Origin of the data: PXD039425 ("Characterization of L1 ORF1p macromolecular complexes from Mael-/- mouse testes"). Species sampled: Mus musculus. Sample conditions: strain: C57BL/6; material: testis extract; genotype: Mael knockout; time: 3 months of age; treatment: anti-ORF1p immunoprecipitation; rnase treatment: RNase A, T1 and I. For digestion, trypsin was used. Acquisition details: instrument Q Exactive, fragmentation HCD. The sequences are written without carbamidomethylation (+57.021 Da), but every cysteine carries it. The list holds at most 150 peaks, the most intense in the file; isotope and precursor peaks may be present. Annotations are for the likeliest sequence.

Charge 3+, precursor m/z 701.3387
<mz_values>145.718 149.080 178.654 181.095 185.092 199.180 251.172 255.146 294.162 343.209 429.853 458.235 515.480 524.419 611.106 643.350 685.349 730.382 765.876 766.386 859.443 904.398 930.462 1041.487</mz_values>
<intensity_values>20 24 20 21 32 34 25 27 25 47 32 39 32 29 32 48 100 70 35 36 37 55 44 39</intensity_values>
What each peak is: b2 (185.09), y5 (643.35), y6 (730.38), y14 2+ (765.88), y7 (859.44), y8 (930.46), y9-H2O (1041.49)
Best candidate: SPTAQSPTSSVEAESPDQKR
Conf.: 90%
Modifications: none | Elemental formula: C85H140N26O36 | Precursor mass error: +0.9 ppm | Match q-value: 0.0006 | Source protein: GRAM domain-containing protein 2B (Gramd2b, Q6PEM6)